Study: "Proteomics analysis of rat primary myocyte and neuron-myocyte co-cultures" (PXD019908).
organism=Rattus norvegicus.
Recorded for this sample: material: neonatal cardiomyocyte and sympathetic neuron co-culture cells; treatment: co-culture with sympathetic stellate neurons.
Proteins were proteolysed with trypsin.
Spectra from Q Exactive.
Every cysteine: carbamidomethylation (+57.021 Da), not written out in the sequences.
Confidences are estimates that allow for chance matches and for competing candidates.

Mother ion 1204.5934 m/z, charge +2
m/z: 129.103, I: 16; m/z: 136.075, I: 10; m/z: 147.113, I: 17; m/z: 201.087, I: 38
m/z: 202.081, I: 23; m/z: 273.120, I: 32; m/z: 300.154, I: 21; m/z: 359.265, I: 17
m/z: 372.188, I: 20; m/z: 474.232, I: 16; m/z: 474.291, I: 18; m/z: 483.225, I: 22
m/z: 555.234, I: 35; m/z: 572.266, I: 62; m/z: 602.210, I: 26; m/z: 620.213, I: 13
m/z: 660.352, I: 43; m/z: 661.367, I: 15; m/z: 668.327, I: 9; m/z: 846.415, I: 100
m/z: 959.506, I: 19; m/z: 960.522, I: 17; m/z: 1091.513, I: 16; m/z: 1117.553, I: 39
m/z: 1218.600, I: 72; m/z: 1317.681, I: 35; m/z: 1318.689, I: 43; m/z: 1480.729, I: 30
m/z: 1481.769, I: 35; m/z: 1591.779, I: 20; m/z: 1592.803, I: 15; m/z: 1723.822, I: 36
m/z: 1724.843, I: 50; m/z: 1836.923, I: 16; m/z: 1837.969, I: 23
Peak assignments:
y1: 147.113
y3: 359.265
y4: 474.291
y6: 660.352
y8: 846.415
y9: 959.506
y11: 1117.553
y12: 1218.600
y13: 1317.681
y14: 1480.729
y16: 1723.822
y17: 1836.923
b2: 201.087
b3: 300.154
b6: 572.266
b10: 1091.513
y1-H2O: 129.103
y15-NH3: 1591.779
b5-H2O: 483.225
b6-NH3: 555.234
b7-NH3: 668.327
internal SN: 202.081
internal SNA: 273.120
internal VSNA: 372.188
Y immonium: 136.075
y13 iso1: 1318.689
Candidate peptides: {"AEVSNAIDQYVTGTIGEGEDLVK": "99%"}
Modifications: none
Calculated mass: 2407.1755 Da
Precursor error: -1.3 ppm
Intensity explained: 79%
Protein's organism: Rattus norvegicus
Observed mass: 2407.172 Da